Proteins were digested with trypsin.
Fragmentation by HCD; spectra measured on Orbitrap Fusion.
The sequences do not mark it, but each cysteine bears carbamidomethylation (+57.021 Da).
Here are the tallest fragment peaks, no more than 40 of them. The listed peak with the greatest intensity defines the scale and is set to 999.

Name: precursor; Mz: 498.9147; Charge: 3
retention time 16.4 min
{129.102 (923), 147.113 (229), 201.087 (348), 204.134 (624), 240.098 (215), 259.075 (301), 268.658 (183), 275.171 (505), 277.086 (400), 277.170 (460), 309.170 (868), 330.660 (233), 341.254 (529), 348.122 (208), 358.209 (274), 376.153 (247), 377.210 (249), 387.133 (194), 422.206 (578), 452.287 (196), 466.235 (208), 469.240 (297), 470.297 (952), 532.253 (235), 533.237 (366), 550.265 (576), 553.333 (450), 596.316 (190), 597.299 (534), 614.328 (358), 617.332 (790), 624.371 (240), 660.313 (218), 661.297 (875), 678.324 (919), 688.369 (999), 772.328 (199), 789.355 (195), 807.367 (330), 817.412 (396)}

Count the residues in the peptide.
A total of 13 residues.

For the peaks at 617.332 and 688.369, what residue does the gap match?
Gap of 71.037 observed, consistent with residue mass 71.037 for alanine (A).

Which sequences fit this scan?
KLVEM(+15.99)AEQQM(+15.99)AGK (confidence 99%)

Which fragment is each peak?
129.10 -> y1-H2O, 147.11 -> y1, 201.09 -> internal AE, 204.13 -> y2, 259.08 -> internal EM(+15.99)-H2O, 275.17 -> y3, 277.09 -> internal EM(+15.99), 309.17 -> b5++, 341.25 -> b3, 348.12 -> internal EM(+15.99)A, 358.21 -> y4-CH4SO, 376.15 -> internal VEM(+15.99), 422.21 -> y4, 452.29 -> b4-H2O, 470.30 -> b4, 533.24 -> y5-NH3, 550.27 -> y5, 553.33 -> b5-CH4SO, 614.33 -> y6-CH4SO, 617.33 -> b5, 624.37 -> b6-CH4SO, 661.30 -> y6-NH3, 678.32 -> y6, 688.37 -> b6, 789.36 -> y7-H2O, 807.37 -> y7, 817.41 -> b7